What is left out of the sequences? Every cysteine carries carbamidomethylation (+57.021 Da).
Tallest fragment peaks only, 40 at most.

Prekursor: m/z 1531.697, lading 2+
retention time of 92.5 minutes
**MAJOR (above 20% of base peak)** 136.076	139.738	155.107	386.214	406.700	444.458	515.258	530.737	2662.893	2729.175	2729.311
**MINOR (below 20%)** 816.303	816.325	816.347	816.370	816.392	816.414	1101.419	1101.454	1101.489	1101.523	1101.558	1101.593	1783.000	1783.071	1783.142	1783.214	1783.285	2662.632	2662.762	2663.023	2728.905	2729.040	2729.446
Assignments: {"386.214": "y4", "515.258": "y5 +E", "816.370": "y7 +WD", "1101.489": "y10 +GID", "136.076": "imm Y"}
Call: YAAEYETNLYDTLDWLGIDWDEGGPR
How sure: 60%
Observed mass: 3061.379 Da

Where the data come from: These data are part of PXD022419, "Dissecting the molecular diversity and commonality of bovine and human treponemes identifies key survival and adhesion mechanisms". Sample details: material: cell pellet. The protein sample was treated with trypsin for digestion. Acquisition was done on Q Exactive.